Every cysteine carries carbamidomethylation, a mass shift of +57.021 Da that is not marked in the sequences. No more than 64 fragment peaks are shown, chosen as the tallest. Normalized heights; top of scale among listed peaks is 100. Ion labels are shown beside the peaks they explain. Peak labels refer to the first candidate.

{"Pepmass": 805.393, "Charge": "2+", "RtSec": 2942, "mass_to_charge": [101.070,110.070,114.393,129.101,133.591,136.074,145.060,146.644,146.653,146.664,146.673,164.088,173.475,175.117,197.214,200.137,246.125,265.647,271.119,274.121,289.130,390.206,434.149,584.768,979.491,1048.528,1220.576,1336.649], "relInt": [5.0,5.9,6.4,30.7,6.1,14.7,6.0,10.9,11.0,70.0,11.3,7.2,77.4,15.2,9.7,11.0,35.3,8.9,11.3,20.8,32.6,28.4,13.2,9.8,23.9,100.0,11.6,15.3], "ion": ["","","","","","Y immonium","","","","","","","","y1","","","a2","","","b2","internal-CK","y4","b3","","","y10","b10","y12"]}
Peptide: CICKPGYLLDGTGR
Assignment confidence: high, 90%
Other candidates: n/a
Modifications: only the fixed ones
Elemental formula: C68H112N20O21S2
Theoretical neutral mass: 1608.7752 Da
Matched intensity: 47%
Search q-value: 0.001
Taxon: Labeo rohita
Neutral mass: 1608.771 Da
Order not fixed by the main ion series: C1-I2, P5-D10, G11-G13

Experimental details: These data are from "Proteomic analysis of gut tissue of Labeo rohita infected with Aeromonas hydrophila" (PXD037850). The biological material was derived from Labeo rohita. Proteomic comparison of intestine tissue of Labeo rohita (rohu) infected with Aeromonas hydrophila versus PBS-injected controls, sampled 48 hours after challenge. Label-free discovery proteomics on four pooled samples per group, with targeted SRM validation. Experimental condition: material: intestine tissue; treatment: vehicle (PBS injection); time: 48 hours post infection. The peptides result from digestion with trypsin. Mass spectrometer Orbitrap Fusion, fragmentation HCD.